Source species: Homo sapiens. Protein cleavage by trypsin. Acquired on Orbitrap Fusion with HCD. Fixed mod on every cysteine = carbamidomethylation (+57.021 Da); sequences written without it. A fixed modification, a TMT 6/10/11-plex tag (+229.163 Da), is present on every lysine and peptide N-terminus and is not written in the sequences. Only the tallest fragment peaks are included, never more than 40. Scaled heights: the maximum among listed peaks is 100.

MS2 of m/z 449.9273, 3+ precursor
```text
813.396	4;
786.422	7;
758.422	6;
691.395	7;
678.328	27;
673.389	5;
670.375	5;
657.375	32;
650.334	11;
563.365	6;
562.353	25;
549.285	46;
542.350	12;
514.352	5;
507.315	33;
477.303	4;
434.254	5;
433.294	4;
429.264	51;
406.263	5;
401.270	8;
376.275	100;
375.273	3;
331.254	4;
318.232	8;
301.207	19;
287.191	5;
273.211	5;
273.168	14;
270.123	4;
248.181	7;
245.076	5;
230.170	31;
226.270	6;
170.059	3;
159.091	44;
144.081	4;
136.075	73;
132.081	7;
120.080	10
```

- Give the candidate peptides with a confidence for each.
  * AQLDEWK - near certain

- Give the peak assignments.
  y1 +K (376.275) | y2 +W (562.353) | y3 +E (691.395) | b1 +A (301.207) | b2 +Q (429.264) | b3 +L (542.350) | b4 +D (657.375) | b5 +E (786.422) | y2-NH3 2+ (273.168) | y3-H2O (673.389) | a1 (273.211) | a2 (401.270) | a3 (514.352) | a5 (758.422) | DE internal (245.076) | imm(W) (159.091) | whole tag (230.170)

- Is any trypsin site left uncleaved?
  No, none.